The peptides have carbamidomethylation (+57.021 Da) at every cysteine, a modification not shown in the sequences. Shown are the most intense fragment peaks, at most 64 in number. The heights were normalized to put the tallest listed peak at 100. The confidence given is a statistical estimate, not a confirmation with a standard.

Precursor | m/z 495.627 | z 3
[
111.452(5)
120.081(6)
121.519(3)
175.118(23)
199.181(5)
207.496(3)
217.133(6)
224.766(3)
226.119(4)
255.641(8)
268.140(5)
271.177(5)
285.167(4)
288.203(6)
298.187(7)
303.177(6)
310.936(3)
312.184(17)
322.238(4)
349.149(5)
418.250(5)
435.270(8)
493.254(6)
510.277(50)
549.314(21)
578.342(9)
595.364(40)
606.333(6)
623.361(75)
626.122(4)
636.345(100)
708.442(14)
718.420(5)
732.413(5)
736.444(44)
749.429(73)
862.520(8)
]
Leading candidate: QRPQLLISNFIR
Match probability: 0.99
Not ruled out: none found
Chemical formula: C67H113N21O17
Share of listed intensity explained: 87%
Source protein: Uridine phosphorylase 2 (UPP2, O95045)
Location: 299-310
Organism: Homo sapiens
Peak annotations: 120.081 is imm F; 175.118 is y1; 226.119 is internal-PQ; 255.641 is b4 2+; 268.140 is b2-NH3; 271.177 is y2-NH3; 285.167 is b2; 288.203 is y2; 303.177 is b5-H2O 2+; 312.184 is b5 2+; 349.149 is internal-SNF; 435.270 is y3; 493.254 is b4-NH3; 510.277 is b4; 549.314 is y4; 595.364 is a5; 606.333 is b5-NH3; 623.361 is b5; 636.345 is y5; 736.444 is b6; 749.429 is y6; 862.520 is y7

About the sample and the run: In terms of species, the sample is from Homo sapiens. MS2 fragmentation method: HCD.